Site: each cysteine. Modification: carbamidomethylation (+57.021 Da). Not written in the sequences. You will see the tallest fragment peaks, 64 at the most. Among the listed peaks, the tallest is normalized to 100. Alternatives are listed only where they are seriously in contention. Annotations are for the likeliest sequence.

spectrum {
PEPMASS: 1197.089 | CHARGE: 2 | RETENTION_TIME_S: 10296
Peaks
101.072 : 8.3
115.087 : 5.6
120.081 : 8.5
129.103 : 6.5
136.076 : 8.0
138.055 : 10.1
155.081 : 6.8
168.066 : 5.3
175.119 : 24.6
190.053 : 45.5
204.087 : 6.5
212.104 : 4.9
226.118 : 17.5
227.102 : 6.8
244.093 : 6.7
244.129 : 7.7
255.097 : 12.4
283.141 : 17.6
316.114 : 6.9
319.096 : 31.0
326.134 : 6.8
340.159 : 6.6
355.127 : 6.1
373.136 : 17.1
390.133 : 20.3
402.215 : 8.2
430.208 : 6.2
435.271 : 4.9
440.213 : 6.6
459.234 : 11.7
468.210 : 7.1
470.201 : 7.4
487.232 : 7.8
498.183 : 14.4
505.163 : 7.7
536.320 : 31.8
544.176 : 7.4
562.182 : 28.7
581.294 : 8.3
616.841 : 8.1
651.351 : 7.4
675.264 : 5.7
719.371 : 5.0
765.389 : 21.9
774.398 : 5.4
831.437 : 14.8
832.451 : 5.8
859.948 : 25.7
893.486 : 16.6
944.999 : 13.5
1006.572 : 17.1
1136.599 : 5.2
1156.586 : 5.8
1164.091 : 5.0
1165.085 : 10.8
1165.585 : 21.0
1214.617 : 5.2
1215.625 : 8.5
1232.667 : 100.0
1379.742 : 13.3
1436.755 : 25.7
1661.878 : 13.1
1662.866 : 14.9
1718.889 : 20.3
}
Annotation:
| m/z | ion |
|---|---|
| 101.072 | immonium Q |
| 120.081 | immonium F |
| 155.081 | GP internal |
| 175.119 | y1 |
| 226.118 | PQ internal |
| 227.102 | PE internal |
| 283.141 | GPQ internal |
| 340.159 | GPQG internal |
| 430.208 | PQGF internal |
| 435.271 | y3 |
| 536.320 | y4 |
| 544.176 | b5-H2O |
| 616.841 | y10++ |
| 651.351 | y5 |
| 765.389 | y6 |
| 774.398 | y13-NH3++ |
| 831.437 | y14++ |
| 859.948 | y15++ |
| 893.486 | y7 |
| 944.999 | y17++ |
| 1006.572 | y8 |
| 1165.085 | precursor-CH4SO++ |
| 1165.585 | precursor-CH4SO++ isotope |
| 1215.625 | y10-NH3 |
| 1232.667 | y10 |
| 1379.742 | y11 |
| 1436.755 | y12 |
| 1661.878 | y14 |
| 1718.889 | y15 |
What it could be:
1. [Carbamyl]-M[Oxidation]EANGLGPQGFPELKNDTFLR, 0.99
PTMs: carbamylation on the N-terminus and oxidation on M1 | Molecular formula: C104H161N29O34S | Theoretical neutral mass: 2392.1481 Da | Taxon: Homo sapiens | Residues the ladder does not order: M1-N4, G5-L6, P8-Q9, P12-E13, F19-L20

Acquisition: The sample under study is from Homo sapiens. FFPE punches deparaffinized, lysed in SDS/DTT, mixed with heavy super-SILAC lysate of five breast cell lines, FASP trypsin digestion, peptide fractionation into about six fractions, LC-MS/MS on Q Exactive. The sample: material: breast tumour tissue (FFPE) spiked with super-SILAC mix. Digestion enzyme: trypsin. Peptide fragmentation: HCD.